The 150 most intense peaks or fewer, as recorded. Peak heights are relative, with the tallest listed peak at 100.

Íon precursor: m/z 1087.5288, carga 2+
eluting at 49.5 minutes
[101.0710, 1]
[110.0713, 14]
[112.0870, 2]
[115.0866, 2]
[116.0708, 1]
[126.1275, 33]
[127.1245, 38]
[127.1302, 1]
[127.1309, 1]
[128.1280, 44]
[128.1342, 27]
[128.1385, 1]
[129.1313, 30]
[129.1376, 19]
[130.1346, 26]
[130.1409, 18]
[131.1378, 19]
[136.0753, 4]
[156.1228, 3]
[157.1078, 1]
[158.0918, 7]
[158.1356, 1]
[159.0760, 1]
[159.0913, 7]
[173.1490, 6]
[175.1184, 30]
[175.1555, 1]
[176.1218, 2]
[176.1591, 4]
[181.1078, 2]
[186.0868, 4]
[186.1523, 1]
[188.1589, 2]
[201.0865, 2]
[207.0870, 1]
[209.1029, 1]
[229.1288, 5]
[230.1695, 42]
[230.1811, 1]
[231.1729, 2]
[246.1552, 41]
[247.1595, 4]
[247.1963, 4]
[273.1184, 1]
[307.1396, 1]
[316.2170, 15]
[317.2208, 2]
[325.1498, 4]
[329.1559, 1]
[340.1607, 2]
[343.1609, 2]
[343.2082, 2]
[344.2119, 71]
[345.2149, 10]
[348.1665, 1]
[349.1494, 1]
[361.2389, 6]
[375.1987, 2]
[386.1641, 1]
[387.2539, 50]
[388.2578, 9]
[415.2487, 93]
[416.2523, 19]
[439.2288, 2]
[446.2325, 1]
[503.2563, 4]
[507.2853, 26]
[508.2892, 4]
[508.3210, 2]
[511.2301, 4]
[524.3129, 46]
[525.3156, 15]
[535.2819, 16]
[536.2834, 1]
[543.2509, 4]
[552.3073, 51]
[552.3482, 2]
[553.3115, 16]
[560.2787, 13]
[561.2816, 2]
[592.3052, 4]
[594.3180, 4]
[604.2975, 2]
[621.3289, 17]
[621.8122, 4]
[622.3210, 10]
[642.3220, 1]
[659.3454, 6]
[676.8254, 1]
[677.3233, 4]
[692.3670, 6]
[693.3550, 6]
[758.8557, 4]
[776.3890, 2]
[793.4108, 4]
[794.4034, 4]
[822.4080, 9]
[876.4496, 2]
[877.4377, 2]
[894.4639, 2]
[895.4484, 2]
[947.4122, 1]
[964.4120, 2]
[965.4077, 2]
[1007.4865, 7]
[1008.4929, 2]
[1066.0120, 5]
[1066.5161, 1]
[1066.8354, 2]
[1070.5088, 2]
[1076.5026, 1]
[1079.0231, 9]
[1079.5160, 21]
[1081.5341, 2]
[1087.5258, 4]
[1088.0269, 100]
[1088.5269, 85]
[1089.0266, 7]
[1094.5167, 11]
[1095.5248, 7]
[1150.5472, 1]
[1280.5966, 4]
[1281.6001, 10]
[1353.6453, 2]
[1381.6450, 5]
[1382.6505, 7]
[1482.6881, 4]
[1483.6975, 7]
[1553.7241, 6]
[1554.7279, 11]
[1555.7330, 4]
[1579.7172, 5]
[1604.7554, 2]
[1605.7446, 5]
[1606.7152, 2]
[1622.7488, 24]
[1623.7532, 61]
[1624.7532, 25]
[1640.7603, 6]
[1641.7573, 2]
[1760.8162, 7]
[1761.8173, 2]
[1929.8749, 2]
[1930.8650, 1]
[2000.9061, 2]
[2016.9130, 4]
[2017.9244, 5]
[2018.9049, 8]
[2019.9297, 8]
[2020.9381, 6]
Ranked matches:
1) (+229.16)-NAHS(-18.01)ATTWSGQYVGGAEAR 90%
Mods: a TMT 6/10/11-plex tag on the N-terminus and dehydration on S4; Formula: C91[13C]4H141N28[15N]O30; Monoisotopic mass: 2173.0504 Da; Precursor mass error: -3.4 ppm; Matched intensity: 68%; Bond coverage: 17 of 18; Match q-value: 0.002; Protein match: Streptavidin (P22629); Taxon: Streptomyces avidinii; Observed mass: 2173.043 Da
Fragment annotation: 101.0710 is Imm-Q; 110.0713 is Imm-H; 112.0870 is Imm-R-NH3; 126.1275 is tag reporter; 127.1245 is tag reporter; 127.1302 is tag reporter; 127.1309 is tag reporter; 128.1280 is tag reporter; 128.1342 is tag reporter; 128.1385 is tag reporter; 129.1313 is tag reporter; 129.1376 is tag reporter; 130.1346 is tag reporter; 130.1409 is tag reporter; 131.1378 is tag reporter; 136.0753 is Imm-Y; 157.1078 is y1-H2O; 158.0918 is y1-NH3; 159.0913 is Imm-W; 175.1184 is y1; 176.1218 is y1 isotope; 181.1078 is AH-CO internal; 186.0868 is GQ internal; 201.0865 is AE internal; 207.0870 is HS(-18.01) internal; 209.1029 is AH internal; 229.1288 is y2-NH3; 230.1695 is whole tag; 231.1729 is whole tag isotope; 246.1552 is y2; 247.1595 is y2 isotope; 273.1184 is SGQ internal; 316.2170 is a1; 317.2208 is a1 isotope; 343.1609 is S(-18.01)ATT internal; 344.2119 is b1; 345.2149 is b1 isotope; 349.1494 is GQY internal; 375.1987 is y3; 387.2539 is a2; 388.2578 is a2 isotope; 415.2487 is b2; 416.2523 is b2 isotope; 446.2325 is y4; 503.2563 is y5; 524.3129 is a3; 525.3156 is a3 isotope; 535.2819 is b3-NH3; 536.2834 is b3-NH3 isotope; 543.2509 is y6-NH3; 552.3073 is b3; 553.3115 is b3 isotope; 560.2787 is y6; 561.2816 is y6 isotope; 604.2975 is b4-NH3; 621.3289 is b4; 642.3220 is y7-NH3; 659.3454 is y7; 676.8254 is b11++; 692.3670 is b5; 776.3890 is b6-NH3; 793.4108 is b6; 822.4080 is y8; 876.4496 is b7-H2O; 877.4377 is b7-NH3; 894.4639 is b7; 1007.4865 is y10; 1008.4929 is y10 isotope; 1076.5026 is y11-H2O; 1079.0231 is p-NH3++; 1079.5160 is p-NH3++ isotope; 1087.5258 is p++; 1094.5167 is y11; 1095.5248 is y11 isotope; 1150.5472 is b9-NH3; 1280.5966 is y12; 1381.6450 is y13; 1382.6505 is y13 isotope; 1482.6881 is y14; 1483.6975 is y14 isotope; 1553.7241 is y15; 1554.7279 is y15 isotope; 1555.7330 is y15 2nd isotope; 1622.7488 is y16

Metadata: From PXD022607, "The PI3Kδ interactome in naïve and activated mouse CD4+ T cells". Species sampled: Mus musculus. Recorded for this sample: material: CD4+ T cell blasts; extract: streptavidin affinity purification; mixed: p110δ-AviTag vs control pull-down, unstimulated vs TCR-stimulated. Proteolysis: trypsin. Spectra were acquired by HCD fragmentation; the instrument was Q Exactive Plus.